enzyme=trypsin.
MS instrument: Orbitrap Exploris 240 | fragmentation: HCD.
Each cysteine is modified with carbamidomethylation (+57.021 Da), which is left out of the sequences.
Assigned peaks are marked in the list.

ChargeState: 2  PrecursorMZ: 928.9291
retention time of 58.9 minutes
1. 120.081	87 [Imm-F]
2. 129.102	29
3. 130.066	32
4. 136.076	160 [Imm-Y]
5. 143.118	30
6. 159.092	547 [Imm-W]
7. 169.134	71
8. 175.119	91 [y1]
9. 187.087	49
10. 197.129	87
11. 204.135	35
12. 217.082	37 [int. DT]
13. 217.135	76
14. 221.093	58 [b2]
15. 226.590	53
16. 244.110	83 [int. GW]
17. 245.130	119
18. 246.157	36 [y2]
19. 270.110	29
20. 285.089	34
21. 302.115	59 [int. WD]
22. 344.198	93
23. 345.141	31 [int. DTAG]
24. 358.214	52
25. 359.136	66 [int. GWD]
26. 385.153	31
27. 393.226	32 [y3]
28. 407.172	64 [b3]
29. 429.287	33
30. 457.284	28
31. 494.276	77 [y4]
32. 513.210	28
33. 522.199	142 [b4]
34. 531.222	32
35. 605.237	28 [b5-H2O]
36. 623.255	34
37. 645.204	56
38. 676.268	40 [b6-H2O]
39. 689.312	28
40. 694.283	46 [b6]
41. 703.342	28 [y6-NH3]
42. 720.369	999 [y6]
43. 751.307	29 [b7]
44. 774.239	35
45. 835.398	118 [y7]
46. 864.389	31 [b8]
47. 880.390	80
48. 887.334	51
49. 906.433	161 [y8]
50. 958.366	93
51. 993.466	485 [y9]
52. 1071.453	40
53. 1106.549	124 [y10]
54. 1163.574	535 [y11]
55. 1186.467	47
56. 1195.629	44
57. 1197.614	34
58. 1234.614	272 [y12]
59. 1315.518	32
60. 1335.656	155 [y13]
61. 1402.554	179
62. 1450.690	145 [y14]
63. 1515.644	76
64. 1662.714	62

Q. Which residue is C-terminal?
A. R, arginine.

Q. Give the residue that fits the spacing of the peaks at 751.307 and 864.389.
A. Peak-to-peak difference 113.082; matches leucine or isoleucine (L/I), residue mass 113.084.

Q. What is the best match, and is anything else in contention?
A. YGWDTAGLSADPETFAR
How sure: almost certain, 99%

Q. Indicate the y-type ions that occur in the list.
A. y1, y2, y3, y4, y6, y7, y8, y9, y10, y11, y12, y13 and y14.

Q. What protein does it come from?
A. Chlorophyll a-b binding protein 2, chloroplastic (LHCB1.1, P0CJ48), residues 78 to 94 (not unique: other genes encoding it, 8).

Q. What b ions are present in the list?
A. b2, b3, b4, b6, b7 and b8.